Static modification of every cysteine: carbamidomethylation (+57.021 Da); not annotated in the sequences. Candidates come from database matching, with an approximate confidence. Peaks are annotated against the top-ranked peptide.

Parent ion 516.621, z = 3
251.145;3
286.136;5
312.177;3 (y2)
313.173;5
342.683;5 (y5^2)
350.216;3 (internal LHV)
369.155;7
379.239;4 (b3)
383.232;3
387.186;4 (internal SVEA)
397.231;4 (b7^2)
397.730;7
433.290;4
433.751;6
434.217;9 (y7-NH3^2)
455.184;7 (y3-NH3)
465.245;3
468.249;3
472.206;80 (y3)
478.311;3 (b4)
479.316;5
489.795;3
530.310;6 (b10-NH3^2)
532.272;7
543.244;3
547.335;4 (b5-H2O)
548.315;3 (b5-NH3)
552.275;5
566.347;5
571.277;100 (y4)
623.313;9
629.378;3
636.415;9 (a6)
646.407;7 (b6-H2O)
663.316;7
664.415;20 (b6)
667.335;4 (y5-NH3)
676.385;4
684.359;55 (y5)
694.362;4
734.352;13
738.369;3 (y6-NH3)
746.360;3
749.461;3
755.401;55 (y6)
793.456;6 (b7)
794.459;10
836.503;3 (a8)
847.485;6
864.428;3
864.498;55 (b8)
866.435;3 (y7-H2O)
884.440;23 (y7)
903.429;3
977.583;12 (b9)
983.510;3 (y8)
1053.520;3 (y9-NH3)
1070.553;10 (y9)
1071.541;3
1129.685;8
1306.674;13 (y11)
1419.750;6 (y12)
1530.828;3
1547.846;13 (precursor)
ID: KLHVSVEALVCHR, 99%
PTMs: only the fixed ones
Intensity explained: 78%
Cleavages seen: 11 of 12
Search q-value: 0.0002
Order not fixed by the main ion series: H12-R13

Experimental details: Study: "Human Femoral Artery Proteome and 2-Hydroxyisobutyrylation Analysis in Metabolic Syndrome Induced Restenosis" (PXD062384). The sample comes from Homo sapiens. Protease: trypsin. Source instrument: timsTOF Pro. These are deconvoluted peaks, so an ion of higher charge, the precursor included, can appear at its 1+ m/z.